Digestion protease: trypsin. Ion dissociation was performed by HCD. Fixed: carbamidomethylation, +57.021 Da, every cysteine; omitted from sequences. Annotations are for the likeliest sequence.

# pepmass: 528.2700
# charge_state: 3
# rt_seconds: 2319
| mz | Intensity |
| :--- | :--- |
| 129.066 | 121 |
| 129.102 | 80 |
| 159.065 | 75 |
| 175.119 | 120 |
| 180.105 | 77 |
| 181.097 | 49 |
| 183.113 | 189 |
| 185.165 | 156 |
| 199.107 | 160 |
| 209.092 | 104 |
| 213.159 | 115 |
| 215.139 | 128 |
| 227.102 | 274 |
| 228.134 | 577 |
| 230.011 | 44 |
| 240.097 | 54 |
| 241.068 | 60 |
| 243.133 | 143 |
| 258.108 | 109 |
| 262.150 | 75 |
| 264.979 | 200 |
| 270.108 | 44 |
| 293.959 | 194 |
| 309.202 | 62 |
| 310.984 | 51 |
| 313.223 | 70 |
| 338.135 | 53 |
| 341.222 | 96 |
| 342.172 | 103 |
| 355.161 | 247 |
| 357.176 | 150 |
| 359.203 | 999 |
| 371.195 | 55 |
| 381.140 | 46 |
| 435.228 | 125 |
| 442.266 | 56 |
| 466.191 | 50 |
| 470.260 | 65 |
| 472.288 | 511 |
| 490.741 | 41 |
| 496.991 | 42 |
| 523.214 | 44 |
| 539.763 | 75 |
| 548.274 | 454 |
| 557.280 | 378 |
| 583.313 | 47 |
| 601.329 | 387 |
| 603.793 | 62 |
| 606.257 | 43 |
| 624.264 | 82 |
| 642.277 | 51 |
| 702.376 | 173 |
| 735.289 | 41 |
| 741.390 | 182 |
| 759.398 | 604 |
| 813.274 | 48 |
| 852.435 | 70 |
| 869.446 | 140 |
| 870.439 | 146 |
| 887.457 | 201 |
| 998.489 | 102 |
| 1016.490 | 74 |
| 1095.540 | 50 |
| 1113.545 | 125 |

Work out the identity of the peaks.
175.119 → y1
262.150 → y2
359.203 → y3
180.105 → y3²⁺
472.288 → y4
601.329 → y5
702.376 → y6
759.398 → y7
887.457 → y8
1016.490 → y9
1113.545 → y10
557.280 → y10²⁺
129.066 → b2
228.134 → b3
341.222 → b4
470.260 → b5
583.313 → y5-H2O
741.390 → y7-H2O
371.195 → y7-H2O²⁺
869.446 → y8-H2O
435.228 → y8-H2O²⁺
998.489 → y9-H2O
1095.540 → y10-H2O
548.274 → y10-H2O²⁺
313.223 → a4
442.266 → a5
185.165 → internal VI-CO
199.107 → internal EP-CO
209.092 → internal EP-H2O
213.159 → internal VI
215.139 → internal IE-CO
227.102 → internal EP
240.097 → internal EQ-H2O
243.133 → internal IE
258.108 → internal EQ
355.161 → internal PEQ

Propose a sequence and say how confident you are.
1. GAVIEPEQGTELPSR - 90%

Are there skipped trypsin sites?
It has none.